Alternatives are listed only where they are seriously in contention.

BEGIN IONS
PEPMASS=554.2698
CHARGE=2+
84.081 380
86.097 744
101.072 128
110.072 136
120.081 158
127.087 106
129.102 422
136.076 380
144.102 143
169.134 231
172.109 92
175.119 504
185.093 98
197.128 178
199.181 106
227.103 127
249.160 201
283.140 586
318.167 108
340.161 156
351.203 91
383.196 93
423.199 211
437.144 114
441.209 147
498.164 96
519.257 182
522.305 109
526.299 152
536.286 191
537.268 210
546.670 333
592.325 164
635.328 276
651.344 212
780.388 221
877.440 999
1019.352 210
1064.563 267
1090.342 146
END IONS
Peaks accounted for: 175.12 = y1 +R | 522.31 = y4 +ALY | 651.34 = y5 +E | 780.39 = y6 +E | 877.44 = y7 +P | 86.10 = imm L/I | 136.08 = imm Y
Ranked matches:
* ETPEEALYR (0.99)
Mass error: +0.6 ppm
Share of listed intensity explained: 34%
Cleavages seen: 5 of 8
Taxon: Pseudomonas aeruginosa
Neutral mass: 1106.525 Da

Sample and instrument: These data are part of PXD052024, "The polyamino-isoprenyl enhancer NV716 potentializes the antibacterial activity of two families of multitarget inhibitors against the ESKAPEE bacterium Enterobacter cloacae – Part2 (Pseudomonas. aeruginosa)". Organism: Pseudomonas aeruginosa BWHPSA046. Conditions of this sample: strain: PAO1; material: total cell lysate; extract: streptavidin enrichment of desthiobiotin-clicked proteins. Digestion protease: trypsin. For these measurements the instrument was Q Exactive Plus. Peaks come from MaxQuant's processed lists, in which most multiply charged fragments are given as 1+.